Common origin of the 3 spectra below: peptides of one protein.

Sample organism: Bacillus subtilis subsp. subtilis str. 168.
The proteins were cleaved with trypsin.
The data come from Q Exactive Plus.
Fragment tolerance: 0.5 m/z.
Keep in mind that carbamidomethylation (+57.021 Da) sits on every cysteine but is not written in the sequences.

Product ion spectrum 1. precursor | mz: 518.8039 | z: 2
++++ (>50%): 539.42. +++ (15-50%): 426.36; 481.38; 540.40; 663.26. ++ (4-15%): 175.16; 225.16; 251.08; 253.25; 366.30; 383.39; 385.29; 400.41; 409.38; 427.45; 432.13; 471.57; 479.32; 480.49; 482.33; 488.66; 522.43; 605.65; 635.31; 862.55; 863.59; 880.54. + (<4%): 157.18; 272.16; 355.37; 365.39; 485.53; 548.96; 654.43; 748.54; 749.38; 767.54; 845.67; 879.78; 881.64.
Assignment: RLLDHINR [99%]
Matched peaks: 539.42 (y_4); 481.38 (b_4-NH3); 540.40 (y_4 13C); 383.39 (b_3); 480.49 (b_4-H2O); 862.55 (b_7); 635.31 (b_5); 253.25 (b_2-NH3); 482.33 (b_4-NH3 13C); 366.30 (b_3-NH3); 385.29 (y_3-NH3); 880.54 (y_7); 175.16 (y_1); 767.54 (y_6); 355.37 (a_3); 748.54 (b_6); 365.39 (b_3-H2O); 272.16 (y_2-NH3); 654.43 (y_5); 157.18 (y_1-H2O); 881.64 (y_7 13C)

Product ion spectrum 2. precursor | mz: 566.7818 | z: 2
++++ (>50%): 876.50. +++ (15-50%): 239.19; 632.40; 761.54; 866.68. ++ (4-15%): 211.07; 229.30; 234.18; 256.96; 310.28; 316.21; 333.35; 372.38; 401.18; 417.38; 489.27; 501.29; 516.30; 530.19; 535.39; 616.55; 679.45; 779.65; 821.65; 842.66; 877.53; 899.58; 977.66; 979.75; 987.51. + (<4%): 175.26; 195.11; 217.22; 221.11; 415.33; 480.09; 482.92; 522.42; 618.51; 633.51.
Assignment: (+42.01)-LTDEAPMVSK [85%]; or anything else [15%]
Matched peaks: 876.50 (y_8); 632.40 (y_6); 761.54 (y_7); 239.19 (b_2-H2O); 977.66 (y_9); 489.27 (y_9^2); 256.96 (b_2); 899.58 (b_8); 501.29 (b_4); 229.30 (a_2); 234.18 (y_2); 877.53 (y_8 13C); 316.21 (y_3-NH3); 333.35 (y_3); 217.22 (y_2-NH3); 633.51 (y_6 13C)

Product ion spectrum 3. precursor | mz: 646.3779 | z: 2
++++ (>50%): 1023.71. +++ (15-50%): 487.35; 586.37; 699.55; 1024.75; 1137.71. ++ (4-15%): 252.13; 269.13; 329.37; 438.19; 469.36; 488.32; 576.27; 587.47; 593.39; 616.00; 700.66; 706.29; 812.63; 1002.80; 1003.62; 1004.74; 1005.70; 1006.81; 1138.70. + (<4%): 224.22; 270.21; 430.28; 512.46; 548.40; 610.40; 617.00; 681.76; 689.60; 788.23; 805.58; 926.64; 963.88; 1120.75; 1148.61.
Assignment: (+26.02)-KNPNIIVGTPGR [90%]
Matched peaks: 1023.71 (y_10); 1024.75 (y_10 13C); 699.55 (y_7); 586.37 (y_6); 487.35 (y_5); 1137.71 (y_11); 269.13 (b_2); 252.13 (b_2-NH3); 812.63 (y_8); 1138.70 (y_11 13C); 329.37 (y_3); 700.66 (y_7 13C); 1005.70 (y_10-H2O); 576.27 (b_5-NH3); 469.36 (y_5-H2O); 593.39 (b_5); 488.32 (y_5 13C); 512.46 (y_10^2); 926.64 (y_9); 430.28 (y_4); 805.58 (b_7); 689.60 (b_6-NH3); 1120.75 (y_11-NH3)

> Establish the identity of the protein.
DEAD-box ATP-dependent RNA helicase CshA (cshA, P96614).

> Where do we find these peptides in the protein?
KNPNIIVGTPGR (120-131), RLLDHINR (131-138), LTDEAPMVSK (434-443).

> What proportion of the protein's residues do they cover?
29 of 494 residues, which is 6%.